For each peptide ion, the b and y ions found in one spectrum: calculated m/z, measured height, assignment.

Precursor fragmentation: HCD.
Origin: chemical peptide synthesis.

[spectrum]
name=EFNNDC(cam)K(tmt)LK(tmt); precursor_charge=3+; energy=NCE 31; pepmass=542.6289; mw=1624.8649
277.118[8] (b2)
376.276[97] (y1)
423.812[51] (y3^2)
489.360[62] (y2)
503.828[82] (y4^2)
561.341[79] (y5^2)
618.363[58] (y6^2)
675.384[100] (y7^2)

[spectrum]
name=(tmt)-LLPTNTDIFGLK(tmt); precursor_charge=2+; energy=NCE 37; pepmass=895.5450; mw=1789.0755
343.254[100] (b1)
376.276[29] (y1)
456.338[66] (b2)
489.360[8] (y2)
546.381[22] (y3)
553.391[1] (b3)
654.439[2] (b4)
693.450[16] (y4)
768.482[2] (b5)
806.534[12] (y5)
921.561[3] (y6)
984.556[8] (b7)
1022.608[3] (y7)
1097.640[2] (b8)
1136.651[2] (y8)
1237.699[2] (y9)
1244.709[2] (b9)
1301.730[2] (b10)
1334.752[16] (y10)
1447.836[3] (y11)

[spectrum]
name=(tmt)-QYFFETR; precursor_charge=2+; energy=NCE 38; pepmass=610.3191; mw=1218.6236
175.119[39] (y1)
276.167[100] (y2)
358.229[40] (b1)
405.209[3] (y3)
521.292[36] (b2)
552.278[6] (y4)
668.361[45] (b3)
699.346[8] (y5)
815.429[26] (b4)
862.409[19] (y6)
944.472[30] (b5)
1045.519[7] (b6)

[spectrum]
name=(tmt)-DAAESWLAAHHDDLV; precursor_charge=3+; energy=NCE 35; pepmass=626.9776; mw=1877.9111
118.086[13] (y1)
231.170[16] (y2)
345.197[10] (b1)
416.234[12] (b2)
487.271[36] (b3)
495.754[3] (y9^2)
598.283[22] (y5)
616.314[62] (b4)
703.346[100] (b5)
732.349[8] (y13^2)
735.342[12] (y6)
767.368[5] (b12^2)
767.868[8] (y14^2)
806.379[8] (y7)
824.881[40] (b13^2)
877.416[22] (y8)
889.425[30] (b6)
990.500[11] (y9)
1002.509[5] (b7)
1073.547[5] (b8)
1144.584[7] (b9)

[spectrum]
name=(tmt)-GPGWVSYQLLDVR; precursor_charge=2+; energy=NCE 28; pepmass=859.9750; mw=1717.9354
175.119[8] (y1)
274.187[100] (y2)
287.192[10] (b1)
389.214[3] (y3)
441.266[2] (b3)
627.345[5] (b4)
726.414[7] (b5)
743.441[2] (y6)
813.446[3] (b6)
976.509[4] (b7)
1092.605[3] (y9)
1104.568[3] (b8)
1217.652[4] (b9)
1330.736[3] (b10)
1432.758[4] (y12)
1445.763[51] (b11)
1544.831[3] (b12)

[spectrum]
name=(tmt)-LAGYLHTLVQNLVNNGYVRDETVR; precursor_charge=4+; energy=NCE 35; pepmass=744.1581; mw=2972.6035
175.119[25] (y1)
274.187[2] (y2)
343.254[8] (b1)
375.235[9] (y3)
414.291[3] (b2)
442.763[49] (b6^2)
471.313[10] (b3)
493.287[65] (b7^2)
504.278[23] (y4)
547.783[2] (y9^2)
549.829[14] (b8^2)
599.363[9] (b9^2)
604.805[2] (y10^2)
619.305[4] (y5)
634.376[62] (b4)
661.826[9] (y11^2)
663.393[4] (b10^2)
711.360[17] (y12^2)
720.414[8] (b11^2)
743.057[3] (y19^3)
747.460[100] (b5)
767.902[14] (y13^2)
775.406[2] (y6)
776.956[3] (b12^2)
824.924[28] (y14^2)
884.519[8] (b6)
888.953[58] (y15^2)
938.487[57] (y16^2)
940.533[4] (b15^2)
985.567[3] (b7)
995.029[39] (y17^2)
1037.537[9] (y8)
1045.553[44] (y18^2)
1114.083[4] (y19^2)

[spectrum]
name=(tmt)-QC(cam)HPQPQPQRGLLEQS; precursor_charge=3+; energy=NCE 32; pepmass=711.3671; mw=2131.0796
106.050[1] (y1)
234.108[6] (y2)
328.163[16] (b3^2)
358.229[3] (b1)
363.151[2] (y3)
376.689[6] (b4^2)
440.718[100] (b5^2)
489.245[3] (b6^2)
514.280[3] (y9^2)
518.259[13] (b2)
553.274[23] (b7^2)
626.836[23] (y11^2)
655.318[85] (b3)
739.392[13] (y13^2)
743.880[2] (b10^2)
752.371[2] (b4)
802.442[1] (y7)
828.933[8] (b12^2)
880.430[20] (b5)
885.475[11] (b13^2)
949.996[20] (b14^2)
1027.553[37] (y9)
1155.612[2] (y10)
1252.664[49] (y11)
1477.776[2] (y13)

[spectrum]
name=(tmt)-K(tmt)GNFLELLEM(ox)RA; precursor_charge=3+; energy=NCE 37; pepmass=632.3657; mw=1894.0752
246.156[6] (y2)
294.218[6] (b1^2)
322.728[4] (b2^2)
379.750[28] (b3^2)
393.191[9] (y3)
453.284[32] (b4^2)
509.826[28] (b5^2)
522.234[2] (y4)
574.347[100] (b6^2)
630.889[70] (b7^2)
635.318[2] (y5)
687.431[25] (b8^2)
748.402[3] (y6)
751.953[22] (b9^2)
758.492[3] (b3)
877.445[1] (y7)
905.561[1] (b4)
990.529[2] (y8)
1018.645[1] (b5)
1147.688[3] (b6)
1260.772[2] (b7)

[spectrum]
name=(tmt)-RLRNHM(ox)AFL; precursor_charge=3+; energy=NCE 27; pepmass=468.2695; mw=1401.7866
132.102[51] (y1)
279.170[49] (y2)
328.232[7] (b3^2)
385.253[34] (b4^2)
453.783[39] (b5^2)
527.300[20] (b6^2)
562.819[85] (b7^2)
634.302[7] (y5)
636.353[100] (b8^2)

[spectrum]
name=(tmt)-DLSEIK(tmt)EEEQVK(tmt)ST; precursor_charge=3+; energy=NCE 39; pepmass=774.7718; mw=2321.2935
345.197[100] (b1)
458.281[22] (b2)
545.313[19] (b3)
564.355[21] (y3)
572.853[9] (b6^2)
637.374[10] (b7^2)
663.424[10] (y4)
674.356[38] (b4)
701.895[11] (b8^2)
766.416[15] (b9^2)
768.438[3] (y9^2)
787.440[15] (b5)
791.482[7] (y5)
824.980[4] (y10^2)
830.446[20] (b10^2)
879.980[5] (b11^2)
889.501[2] (y11^2)
920.525[6] (y6)
933.017[2] (y12^2)
989.559[7] (y13^2)
1049.568[5] (y7)
1144.698[1] (b6)
1178.610[4] (y8)
1273.740[1] (b7)

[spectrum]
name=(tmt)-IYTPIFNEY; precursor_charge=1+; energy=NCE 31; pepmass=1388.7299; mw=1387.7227
311.124[1] (y2)
343.254[38] (b1)
425.167[1] (y3)
506.318[62] (b2)
572.235[3] (y4)
607.365[100] (b3)
704.418[4] (b4)
782.372[14] (y6)
817.502[39] (b5)
883.420[3] (y7)
964.570[19] (b6)
1078.613[13] (b7)
1207.656[12] (b8)